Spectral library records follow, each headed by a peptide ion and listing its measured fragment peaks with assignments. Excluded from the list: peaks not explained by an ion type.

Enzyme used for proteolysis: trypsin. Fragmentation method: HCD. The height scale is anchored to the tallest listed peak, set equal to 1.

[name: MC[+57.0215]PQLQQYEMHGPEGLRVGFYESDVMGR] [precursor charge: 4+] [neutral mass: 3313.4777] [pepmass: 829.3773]
Ion m/z | Relative | assignment
:--- | :--- | :---
175.119 | 0.14 | y1
198.123 | 0.07 | int. PQ-28
226.118 | 0.30 | int. PQ
242.150 | 0.05 | int. QL
264.083 | 0.13 | a2
292.078 | 0.50 | b2
339.202 | 0.10 | int. PQL
462.249 | 0.19 | y4
664.310 | 0.07 | y6
756.609 | 0.51 | y26^4
756.859 | 0.78 | y26^4 13C
793.395 | 0.08 | y14^2
796.616 | 0.06 | y27^4
796.865 | 0.12 | y27^4 13C
853.057 | 0.05 | y22^3
895.744 | 0.07 | y23^3
906.440 | 0.12 | y16^2
933.440 | 0.17 | y24^3
934.951 | 0.31 | y17^2
976.125 | 0.06 | y25^3
1003.477 | 0.19 | y18^2
1008.476 | 1.00 | y26^3
1069.000 | 0.09 | y19^2
1133.523 | 0.08 | y20^2
1160.496 | 0.04 | y10
1215.056 | 0.11 | y21^2
1259.576 | 0.04 | y11
1279.080 | 0.06 | y22^2
1343.107 | 0.08 | y23^2
1399.648 | 0.05 | y24^2
//
Probability correct: 0.99